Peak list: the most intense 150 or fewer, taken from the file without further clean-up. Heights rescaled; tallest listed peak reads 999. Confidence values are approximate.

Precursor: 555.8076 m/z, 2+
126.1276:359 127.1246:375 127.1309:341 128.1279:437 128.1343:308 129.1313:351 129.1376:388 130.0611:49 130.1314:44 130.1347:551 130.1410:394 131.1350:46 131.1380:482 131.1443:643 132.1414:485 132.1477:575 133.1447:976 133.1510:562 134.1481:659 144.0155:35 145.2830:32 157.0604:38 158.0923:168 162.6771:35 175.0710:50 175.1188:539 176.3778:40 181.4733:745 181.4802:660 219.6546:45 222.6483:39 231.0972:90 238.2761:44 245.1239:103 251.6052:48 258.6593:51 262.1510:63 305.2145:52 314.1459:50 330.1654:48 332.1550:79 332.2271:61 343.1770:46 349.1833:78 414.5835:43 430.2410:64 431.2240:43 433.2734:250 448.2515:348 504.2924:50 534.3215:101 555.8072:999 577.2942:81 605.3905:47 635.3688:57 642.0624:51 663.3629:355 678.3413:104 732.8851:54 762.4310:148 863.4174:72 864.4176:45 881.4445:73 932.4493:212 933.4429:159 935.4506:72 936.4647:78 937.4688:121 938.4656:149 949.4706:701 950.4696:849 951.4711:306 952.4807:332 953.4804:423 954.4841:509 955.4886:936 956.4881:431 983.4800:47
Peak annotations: 175.1188 = y1 | 262.1510 = y2 | 349.1833 = y3 | 448.2515 = y4 | 577.2942 = y5 | 678.3413 = y6 | 433.2734 = b1 | 534.3215 = b2 | 663.3629 = b3 | 762.4310 = b4 | 158.0923 = y1-NH3 | 245.1239 = y2-NH3 | 332.1550 = y3-NH3 | 430.2410 = y4-H2O | 431.2240 = y4-NH3 | 635.3688 = a3 | 555.8072 = p(2+) | 330.1654 = int(TEV) | 305.2145 = intact tag | 126.1276 = reporter ion | 127.1246 = reporter ion | 127.1309 = reporter ion | 128.1279 = reporter ion | 128.1343 = reporter ion | 129.1313 = reporter ion | 129.1376 = reporter ion | 130.1314 = reporter ion | 130.1347 = reporter ion | 130.1410 = reporter ion | 131.1350 = reporter ion | 131.1380 = reporter ion | 131.1443 = reporter ion | 132.1414 = reporter ion | 132.1477 = reporter ion | 133.1447 = reporter ion | 133.1510 = reporter ion | 134.1481 = reporter ion
Hits:
1. [+304.2071]-QTEVSSR [0.99]
PTMs: a TMTpro tag on the N-terminus | Calculated mass: 1109.6001 Da | Precursor mass error: +0.5 ppm | Cleavages seen: 6 of 6 | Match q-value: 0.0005 | Protein match: Melanoma-associated antigen D1 (Tro, Q6DIC6) | Position in protein: 345-351 | Residues whose order the peaks leave open: none

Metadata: The study's record names Homo sapiens and Mus musculus. Experimental condition: run type: fraction series; material: hippocampus; tmt channels: wild type and Crbn knockout mice (4 each); fraction: 7. Digestion: trypsin. Mass spectrometer: Orbitrap Eclipse. Fragmentation method: HCD.